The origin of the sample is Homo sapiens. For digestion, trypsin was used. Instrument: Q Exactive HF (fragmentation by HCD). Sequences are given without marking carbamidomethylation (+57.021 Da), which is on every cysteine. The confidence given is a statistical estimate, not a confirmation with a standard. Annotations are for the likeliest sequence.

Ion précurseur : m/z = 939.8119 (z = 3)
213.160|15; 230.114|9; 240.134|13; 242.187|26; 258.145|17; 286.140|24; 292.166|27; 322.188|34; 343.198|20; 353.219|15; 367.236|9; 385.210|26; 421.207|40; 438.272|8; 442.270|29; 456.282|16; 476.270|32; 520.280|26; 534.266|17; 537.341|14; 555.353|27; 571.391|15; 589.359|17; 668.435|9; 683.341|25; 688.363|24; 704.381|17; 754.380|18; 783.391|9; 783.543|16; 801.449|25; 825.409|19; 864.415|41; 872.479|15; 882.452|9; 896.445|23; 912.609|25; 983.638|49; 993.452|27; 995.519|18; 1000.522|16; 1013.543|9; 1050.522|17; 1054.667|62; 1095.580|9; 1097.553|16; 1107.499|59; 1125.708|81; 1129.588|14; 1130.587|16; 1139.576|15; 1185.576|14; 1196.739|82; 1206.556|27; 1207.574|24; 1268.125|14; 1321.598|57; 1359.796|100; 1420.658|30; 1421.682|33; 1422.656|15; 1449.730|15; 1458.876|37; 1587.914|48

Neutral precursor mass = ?
The expression (m/z − 1.00728) × 3 evaluates to 2816.414 Da.

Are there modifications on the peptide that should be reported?
No modifications to list.

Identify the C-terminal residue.
Lysine, K.

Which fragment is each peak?
476.270	y4
589.359	y5 +L
704.381	y6 +D
864.415	y7 +C
993.452	y8 +E
1107.499	y9 +N
1206.556	y10 +V
1321.598	y11 +D
1420.658	y12 +V
213.160	b2 +VI
442.270	b5 +SAA
555.353	b6 +L
668.435	b7 +L
1013.543	b10 +EDT
258.145	y2-H2O
353.219	b4-H2O
537.341	b6-H2O
230.114	internal SAA
286.140	internal VGE
343.198	internal ISAA
385.210	internal VGEV

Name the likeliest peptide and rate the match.
* VISAALLEDTVGEVVDVNECDLSIEK | 99%

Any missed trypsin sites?
No missed sites.

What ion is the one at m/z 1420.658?
m/z 1420.658 is labelled y12, which refers to the last 12 residues (VDVNECDLSIEK), charge 1+.

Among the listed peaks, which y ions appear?
y4, y5, y6, y7, y8, y9, y10, y11 and y12.